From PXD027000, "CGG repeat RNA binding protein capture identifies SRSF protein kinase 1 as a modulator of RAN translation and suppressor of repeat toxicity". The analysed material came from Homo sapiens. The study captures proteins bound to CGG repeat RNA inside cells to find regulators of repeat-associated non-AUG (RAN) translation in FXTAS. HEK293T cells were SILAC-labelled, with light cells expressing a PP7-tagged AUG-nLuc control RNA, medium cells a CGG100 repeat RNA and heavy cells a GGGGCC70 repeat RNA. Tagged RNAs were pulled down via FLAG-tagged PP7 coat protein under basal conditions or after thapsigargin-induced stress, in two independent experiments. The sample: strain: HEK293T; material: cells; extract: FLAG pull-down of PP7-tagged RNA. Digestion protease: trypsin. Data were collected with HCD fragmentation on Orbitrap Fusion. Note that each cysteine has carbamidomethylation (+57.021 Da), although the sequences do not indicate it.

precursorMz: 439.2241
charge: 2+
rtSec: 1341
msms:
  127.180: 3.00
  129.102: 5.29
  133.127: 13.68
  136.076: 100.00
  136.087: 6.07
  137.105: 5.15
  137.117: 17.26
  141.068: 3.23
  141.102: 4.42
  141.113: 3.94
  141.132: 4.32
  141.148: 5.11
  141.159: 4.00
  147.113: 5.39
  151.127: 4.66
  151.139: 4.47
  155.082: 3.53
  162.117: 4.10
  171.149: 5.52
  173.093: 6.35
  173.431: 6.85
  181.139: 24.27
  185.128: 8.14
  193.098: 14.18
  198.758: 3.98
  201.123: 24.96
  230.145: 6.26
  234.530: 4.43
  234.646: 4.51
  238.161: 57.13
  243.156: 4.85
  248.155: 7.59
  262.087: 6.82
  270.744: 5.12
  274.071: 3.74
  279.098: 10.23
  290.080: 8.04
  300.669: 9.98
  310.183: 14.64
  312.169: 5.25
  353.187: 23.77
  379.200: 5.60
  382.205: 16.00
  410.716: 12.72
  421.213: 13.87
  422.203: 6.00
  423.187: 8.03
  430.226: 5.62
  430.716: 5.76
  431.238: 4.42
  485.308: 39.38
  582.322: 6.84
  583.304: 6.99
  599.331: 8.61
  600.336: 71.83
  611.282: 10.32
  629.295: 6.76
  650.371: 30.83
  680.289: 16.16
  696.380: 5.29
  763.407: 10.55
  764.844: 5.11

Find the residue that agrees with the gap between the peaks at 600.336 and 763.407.
The distance between the peaks is 163.071, which fits the residue mass of tyrosine (Y), 163.063.

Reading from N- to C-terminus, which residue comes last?
R = arginine.

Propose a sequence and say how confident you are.
GGYDK[Label:2H(4)]DGR[Label:13C(6)] (prob. 0.99)

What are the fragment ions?
136.076,Y immonium
181.139,y1
234.646,y4-NH3(2+)
238.161,y2
243.156,y4(2+)
248.155,internal-DK[Label:2H(4)]
279.098,internal-YD
300.669,y5(2+)
353.187,y3
382.205,y6(2+)
410.716,y7(2+)
430.226,precursor-H2O(2+)
430.716,precursor-NH3(2+)
485.308,y4
582.322,y5-H2O
583.304,y5-NH3
600.336,y5
680.289,b7-NH3
763.407,y6

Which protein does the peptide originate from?
TATA-binding protein-associated factor 2N (TAF15, Q92804), residues 188 to 195.

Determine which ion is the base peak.
Peak m/z 136.076 -> Y immonium: the immonium ion of tyrosine.

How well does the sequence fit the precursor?
The expected m/z is 439.2240, making the error +0.2 ppm.

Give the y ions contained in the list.
y1, y2, y3, y4, y5, y6 and y7.